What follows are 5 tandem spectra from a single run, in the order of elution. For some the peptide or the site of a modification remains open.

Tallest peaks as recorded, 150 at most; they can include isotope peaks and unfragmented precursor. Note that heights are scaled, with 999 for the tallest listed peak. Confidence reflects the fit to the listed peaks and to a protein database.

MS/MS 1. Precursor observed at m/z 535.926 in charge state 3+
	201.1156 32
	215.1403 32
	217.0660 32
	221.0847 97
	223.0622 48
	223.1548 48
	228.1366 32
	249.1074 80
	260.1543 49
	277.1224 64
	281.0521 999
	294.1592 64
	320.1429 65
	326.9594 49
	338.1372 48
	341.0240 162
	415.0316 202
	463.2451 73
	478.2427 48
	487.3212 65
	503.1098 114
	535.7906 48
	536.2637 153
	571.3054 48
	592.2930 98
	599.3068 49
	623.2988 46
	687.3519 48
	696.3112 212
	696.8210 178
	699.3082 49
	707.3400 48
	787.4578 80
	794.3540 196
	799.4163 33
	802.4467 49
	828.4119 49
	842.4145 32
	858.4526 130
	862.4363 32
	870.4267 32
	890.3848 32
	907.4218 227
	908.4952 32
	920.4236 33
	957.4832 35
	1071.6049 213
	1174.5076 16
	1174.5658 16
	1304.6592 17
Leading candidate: TIFAEHISDEC(cam)KR (more likely than not, 70%) or TIFAEHLSDEC(cam)KR (less likely, 20%)
Measured neutral mass: 1604.756 Da
Assigned peaks, taking the likeliest candidate: y7 (907.4218), y11^2 (696.3112), y6 (794.3540), y4 (592.2930), y3 (463.2451), b12-18^2 (707.3400), b2 (215.1403)

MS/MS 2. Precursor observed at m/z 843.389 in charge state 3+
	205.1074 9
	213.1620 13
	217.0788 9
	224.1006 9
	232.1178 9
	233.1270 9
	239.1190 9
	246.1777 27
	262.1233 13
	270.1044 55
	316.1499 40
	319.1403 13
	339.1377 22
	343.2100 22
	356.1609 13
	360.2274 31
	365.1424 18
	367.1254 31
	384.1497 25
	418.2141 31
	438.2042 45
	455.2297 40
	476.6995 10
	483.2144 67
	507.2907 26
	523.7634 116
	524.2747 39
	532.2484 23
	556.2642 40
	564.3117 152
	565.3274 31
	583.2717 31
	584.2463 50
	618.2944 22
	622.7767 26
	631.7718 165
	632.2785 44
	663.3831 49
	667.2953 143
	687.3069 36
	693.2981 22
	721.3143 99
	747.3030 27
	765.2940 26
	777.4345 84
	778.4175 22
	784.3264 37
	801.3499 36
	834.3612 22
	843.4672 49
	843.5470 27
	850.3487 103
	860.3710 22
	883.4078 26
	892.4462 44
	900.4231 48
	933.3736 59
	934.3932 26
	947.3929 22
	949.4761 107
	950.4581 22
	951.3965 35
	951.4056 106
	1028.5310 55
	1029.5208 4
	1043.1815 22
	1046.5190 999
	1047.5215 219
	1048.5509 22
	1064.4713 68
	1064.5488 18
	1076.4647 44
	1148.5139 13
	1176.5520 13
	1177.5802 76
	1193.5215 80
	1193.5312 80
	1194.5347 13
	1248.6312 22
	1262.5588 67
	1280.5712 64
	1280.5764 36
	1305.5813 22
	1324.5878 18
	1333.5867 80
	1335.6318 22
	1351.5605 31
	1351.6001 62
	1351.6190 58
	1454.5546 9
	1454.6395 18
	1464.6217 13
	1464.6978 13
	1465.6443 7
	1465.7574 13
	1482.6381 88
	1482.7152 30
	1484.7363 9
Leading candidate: SVEMHHETLESAMPGDNVGFNVK (almost certain, 99%)
PTMs: none | Elemental formula: C107H166N30O37S2 | Bond coverage: 18 of 22 | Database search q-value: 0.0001 | Measured neutral mass: 2527.145 Da
Assigned peaks: y10 (1046.5190), y10 13C (1047.5215), b11-18^2 (631.7718), y5 (564.3117), b12-18^2 (667.2953), y10^2 (523.7634), y9 (949.4761), b7 (850.3487), b6 (721.3143), b13 (1482.6381), y7 (777.4345), b10 (1193.5215), b12-18 (1333.5867), y11 (1177.5802), b9 (1064.4713), b11-18 (1262.5588), b11 (1280.5712), b12 (1351.6001), b8-18 (933.3736), y10-18 (1028.5310), b5 (584.2463), y6 (663.3831), b11-18^2 13C (632.2785), y8 (892.4462), b20-17^2 (1076.4647), b3 (316.1499), b8 (951.3965), y3 (360.2274), y2 (246.1777), y4 (507.2907), int PGDN (384.1497), y13 (1335.6318), a13 (1454.6395), int GFN (319.1403), b10 13C (1194.5347), b13-18 (1464.6217), y14 (1464.6978)

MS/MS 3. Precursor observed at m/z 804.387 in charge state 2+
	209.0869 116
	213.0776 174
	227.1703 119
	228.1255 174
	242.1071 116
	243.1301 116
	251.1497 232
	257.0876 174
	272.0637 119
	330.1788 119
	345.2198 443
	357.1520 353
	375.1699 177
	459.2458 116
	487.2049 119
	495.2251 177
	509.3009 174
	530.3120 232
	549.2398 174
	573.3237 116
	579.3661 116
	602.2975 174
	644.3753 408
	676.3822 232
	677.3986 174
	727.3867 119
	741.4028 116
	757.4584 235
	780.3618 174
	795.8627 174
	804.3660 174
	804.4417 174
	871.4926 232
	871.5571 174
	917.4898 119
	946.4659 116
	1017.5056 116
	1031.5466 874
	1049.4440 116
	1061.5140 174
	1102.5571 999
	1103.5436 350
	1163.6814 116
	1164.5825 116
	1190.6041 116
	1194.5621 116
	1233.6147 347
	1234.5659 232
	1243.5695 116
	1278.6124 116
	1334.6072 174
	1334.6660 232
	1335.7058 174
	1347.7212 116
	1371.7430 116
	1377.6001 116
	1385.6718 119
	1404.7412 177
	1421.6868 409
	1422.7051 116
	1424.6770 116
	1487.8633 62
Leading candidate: WSTMAC(cam)NIALDAVR (almost certain, 99%)
PTMs: carbamidomethylation on C6 | Elemental formula: C68H110N20O21S2 | Bond coverage: 10 of 13 | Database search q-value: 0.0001 | Measured neutral mass: 1606.759 Da
Assigned peaks: y10 (1102.5571), y9 (1031.5466), y3 (345.2198), y13 (1421.6868), y6 (644.3753), b3-18 (357.1520), y11 (1233.6147), y7 (757.4584), y12 (1334.6660), y8 (871.4926), b3 (375.1699), b12 (1334.6072), precursor-17^2 (795.8627)

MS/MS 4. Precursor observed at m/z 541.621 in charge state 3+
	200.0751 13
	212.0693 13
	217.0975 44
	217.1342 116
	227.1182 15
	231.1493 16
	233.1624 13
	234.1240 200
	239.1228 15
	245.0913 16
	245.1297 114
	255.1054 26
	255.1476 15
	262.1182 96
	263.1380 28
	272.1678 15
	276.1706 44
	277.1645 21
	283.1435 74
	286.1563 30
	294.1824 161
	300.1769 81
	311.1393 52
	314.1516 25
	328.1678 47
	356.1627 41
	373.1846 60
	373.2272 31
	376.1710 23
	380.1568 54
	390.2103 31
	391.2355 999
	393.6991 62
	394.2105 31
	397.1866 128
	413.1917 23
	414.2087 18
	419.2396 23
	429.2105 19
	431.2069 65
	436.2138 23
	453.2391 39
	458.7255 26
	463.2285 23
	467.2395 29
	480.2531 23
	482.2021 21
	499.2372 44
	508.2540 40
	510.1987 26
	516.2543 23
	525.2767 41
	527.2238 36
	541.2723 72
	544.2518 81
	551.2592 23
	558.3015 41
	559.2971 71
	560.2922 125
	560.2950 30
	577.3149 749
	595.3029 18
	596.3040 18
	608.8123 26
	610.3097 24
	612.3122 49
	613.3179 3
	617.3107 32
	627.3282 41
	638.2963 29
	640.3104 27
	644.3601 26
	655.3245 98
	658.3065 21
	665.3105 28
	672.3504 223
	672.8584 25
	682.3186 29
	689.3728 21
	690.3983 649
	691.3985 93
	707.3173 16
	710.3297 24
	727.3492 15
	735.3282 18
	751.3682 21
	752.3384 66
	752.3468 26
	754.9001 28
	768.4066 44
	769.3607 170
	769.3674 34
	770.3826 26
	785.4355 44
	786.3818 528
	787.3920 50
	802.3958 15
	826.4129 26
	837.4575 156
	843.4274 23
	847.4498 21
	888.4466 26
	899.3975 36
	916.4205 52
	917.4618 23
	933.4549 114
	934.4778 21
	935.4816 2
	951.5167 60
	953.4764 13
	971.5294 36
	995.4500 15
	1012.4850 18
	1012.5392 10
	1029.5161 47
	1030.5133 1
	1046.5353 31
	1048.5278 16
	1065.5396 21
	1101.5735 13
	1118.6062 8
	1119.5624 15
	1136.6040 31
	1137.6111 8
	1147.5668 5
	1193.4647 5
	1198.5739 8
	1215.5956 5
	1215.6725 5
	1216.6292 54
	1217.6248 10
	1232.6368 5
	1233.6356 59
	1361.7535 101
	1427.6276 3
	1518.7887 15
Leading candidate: NFKPANNFLWPFK (almost certain, 99%)
PTMs: none | Elemental formula: C81H111N19O17 | Bond coverage: 11 of 12 | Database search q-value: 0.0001 | Measured neutral mass: 1621.841 Da
Assigned peaks: y3 (391.2355), y4 (577.3149), y5 (690.3983), b7 (786.3818), b6 (672.3504), a2 (234.1240), b7-17 (769.3607), y2 (294.1824), y6 (837.4575), int PANN (397.1866), y4-17 (560.2922), int PF-28 (217.1342), int PF (245.1297), b8 (933.4549), y11 (1361.7535), b6-17 (655.3245), b2 (262.1182), y5 13C (691.3985), int PANNF (544.2518), int WPF (431.2069), b7^2 (393.6991), b3-17 (373.1846), y7 (951.5167), y10 (1233.6356), y10-17 (1216.6292), b8-17 (916.4205), b7 13C (787.3920), b9-17 (1029.5161), b6-17^2 (328.1678), y2-18 (276.1706), b5 (558.3015), b9 (1046.5353), y9 (1136.6040), b3 (390.2103), b8^2 (467.2395), y12^2 (754.9001), y10-17^2 (608.8123), b8-17^2 (458.7255), y6^2 (419.2396), y7-17 (934.4778), y8 (1065.5396), b2-17 (245.0913), y8-17 (1048.5278), y9-17 (1119.5624), y10-17 13C (1217.6248), y9 13C (1137.6111), b10-17 (1215.5956), b10 (1232.6368), y7-17 13C (935.4816), b9-17 13C (1030.5133)

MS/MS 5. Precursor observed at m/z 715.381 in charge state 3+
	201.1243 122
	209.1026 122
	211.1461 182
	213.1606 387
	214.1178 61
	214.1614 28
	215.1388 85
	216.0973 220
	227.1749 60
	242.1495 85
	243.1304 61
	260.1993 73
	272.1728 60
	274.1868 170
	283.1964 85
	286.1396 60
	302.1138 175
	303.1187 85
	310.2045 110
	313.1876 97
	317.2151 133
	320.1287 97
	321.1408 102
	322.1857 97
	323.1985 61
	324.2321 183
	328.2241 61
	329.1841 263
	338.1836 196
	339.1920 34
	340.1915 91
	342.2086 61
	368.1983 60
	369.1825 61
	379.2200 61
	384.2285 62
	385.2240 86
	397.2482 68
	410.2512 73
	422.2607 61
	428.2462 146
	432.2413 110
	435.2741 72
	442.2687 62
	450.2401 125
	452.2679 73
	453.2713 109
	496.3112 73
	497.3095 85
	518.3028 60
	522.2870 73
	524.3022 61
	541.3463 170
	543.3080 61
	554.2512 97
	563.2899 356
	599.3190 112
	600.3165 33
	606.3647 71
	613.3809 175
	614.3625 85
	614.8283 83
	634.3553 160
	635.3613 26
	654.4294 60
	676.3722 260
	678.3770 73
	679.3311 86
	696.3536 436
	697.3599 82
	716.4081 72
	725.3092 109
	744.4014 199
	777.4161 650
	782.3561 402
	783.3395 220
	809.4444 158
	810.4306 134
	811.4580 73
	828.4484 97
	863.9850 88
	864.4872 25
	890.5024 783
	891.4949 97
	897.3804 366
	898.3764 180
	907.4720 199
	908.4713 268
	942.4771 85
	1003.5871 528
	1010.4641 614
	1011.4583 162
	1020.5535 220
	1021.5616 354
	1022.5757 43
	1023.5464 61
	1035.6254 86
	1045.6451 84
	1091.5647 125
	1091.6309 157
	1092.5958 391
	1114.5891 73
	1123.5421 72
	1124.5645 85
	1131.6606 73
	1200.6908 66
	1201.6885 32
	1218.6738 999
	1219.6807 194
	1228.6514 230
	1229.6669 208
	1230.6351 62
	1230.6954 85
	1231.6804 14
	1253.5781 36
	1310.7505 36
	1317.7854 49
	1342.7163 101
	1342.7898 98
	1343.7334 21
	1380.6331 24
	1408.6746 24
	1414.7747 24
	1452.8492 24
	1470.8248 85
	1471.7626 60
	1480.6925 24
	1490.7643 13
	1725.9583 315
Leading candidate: LVPLLEAGDIIIDGGNSEYR (highly likely, 90%)
PTMs: none | Elemental formula: C95H154N24O32 | Bond coverage: 9 of 19 | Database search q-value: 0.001 | Measured neutral mass: 2143.121 Da
Assigned peaks: b9-18 (890.5024), y9 (1010.4641), b10-18 (1003.5871), y7 (782.3561), b2 (213.1606), y8 (897.3804), y2 (338.1836), int PLL (324.2321), y8 13C (898.3764), int PLLE (453.2713), y6 (725.3092), y4 (554.2512), y10 (1123.5421), int GDI (286.1396), b2 13C (214.1614), y13 (1408.6746)

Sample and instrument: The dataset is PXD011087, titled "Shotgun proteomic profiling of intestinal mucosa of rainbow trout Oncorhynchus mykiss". The origin of the sample is Oncorhynchus mykiss. Posterior intestinal mucosa scraped, pooled from 3 fish, lysed in urea/thiourea/CHAPS buffer, FASP digestion with trypsin/Lys-C, iRT peptides spiked; microflow C18 LC on TripleTOF 5600+, information-dependent acquisition (Top-40) for library, SWATH for quantification. Proteins were proteolysed with trypsin. Measurements were performed with TripleTOF 5600 as the instrument.